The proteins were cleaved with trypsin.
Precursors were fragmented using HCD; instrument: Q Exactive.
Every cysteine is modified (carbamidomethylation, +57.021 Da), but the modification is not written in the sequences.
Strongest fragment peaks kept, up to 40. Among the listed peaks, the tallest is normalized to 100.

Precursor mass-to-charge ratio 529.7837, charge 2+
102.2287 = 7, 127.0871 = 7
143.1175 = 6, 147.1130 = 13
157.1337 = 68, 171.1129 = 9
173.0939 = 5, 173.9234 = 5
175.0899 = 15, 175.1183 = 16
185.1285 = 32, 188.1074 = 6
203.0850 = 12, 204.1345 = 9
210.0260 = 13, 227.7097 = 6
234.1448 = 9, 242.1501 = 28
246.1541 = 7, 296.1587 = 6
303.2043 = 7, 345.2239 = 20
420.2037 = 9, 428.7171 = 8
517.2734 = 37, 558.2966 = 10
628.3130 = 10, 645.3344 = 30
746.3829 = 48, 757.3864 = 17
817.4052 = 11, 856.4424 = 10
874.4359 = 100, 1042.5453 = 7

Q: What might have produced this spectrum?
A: ALGATQGDVAR, very strong, 99%

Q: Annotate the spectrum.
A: 175.1183 (y1); 246.1541 (y2); 345.2239 (y3); 517.2734 (y5); 645.3344 (y6); 746.3829 (y7); 817.4052 (y8); 874.4359 (y9); 185.1285 (b2); 242.1501 (b3); 628.3130 (y6-NH3); 428.7171 (y9-H2O^2); 157.1337 (a2); 143.1175 (LG-CO internal); 171.1129 (LG internal); 173.0939 (AT internal)

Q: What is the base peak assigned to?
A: m/z 874.4359 is labelled y9, which refers to the last 9 residues (GATQGDVAR), charge 1+.